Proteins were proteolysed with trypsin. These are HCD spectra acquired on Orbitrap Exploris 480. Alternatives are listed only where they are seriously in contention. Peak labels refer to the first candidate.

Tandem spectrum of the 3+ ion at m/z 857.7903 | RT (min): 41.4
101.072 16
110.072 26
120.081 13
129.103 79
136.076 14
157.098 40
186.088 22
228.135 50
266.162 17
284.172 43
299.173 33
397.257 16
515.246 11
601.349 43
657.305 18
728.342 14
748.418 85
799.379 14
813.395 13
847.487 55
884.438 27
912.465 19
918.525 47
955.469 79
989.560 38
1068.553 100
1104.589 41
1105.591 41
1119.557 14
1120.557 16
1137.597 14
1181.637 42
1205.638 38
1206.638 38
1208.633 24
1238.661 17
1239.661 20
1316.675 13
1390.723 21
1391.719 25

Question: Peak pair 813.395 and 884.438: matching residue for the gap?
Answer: The spacing of 71.043 matches alanine (A), whose residue mass is 71.037.

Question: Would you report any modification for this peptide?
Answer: Negative.

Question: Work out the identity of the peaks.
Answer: y2 +HK 284.17 | y3 +L 397.26 | y5 +GF 601.35 | y6 +F 748.42 | y7 +V 847.49 | y8 +A 918.53 | y9 +A 989.56 | y10 +D 1104.59 | y11 +T 1205.64 | y13 +GQ 1390.72 | b2 +GV 157.10 | b3 +A 228.14 | b4 +A 299.17 | b8 813.40 | b9 +A 884.44 | b10 +A 955.47 | b11 +I 1068.55 | b12 +L 1181.64 | b13 +G 1238.66 | b19²⁺ 912.47 | y2-H2O 266.16 | y12-NH3 1316.68 | a2 129.10 | internal-GQ 186.09 | Imm-Q 101.07 | Imm-H 110.07 | Imm-F 120.08 | Imm-Y 136.08 | y10+i 1105.59 | y11+i 1206.64 | b13+i 1239.66 | y13+i 1391.72

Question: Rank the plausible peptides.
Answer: GVAAYVDHAAILGQTDAAVFGFLHK (confidence 99%)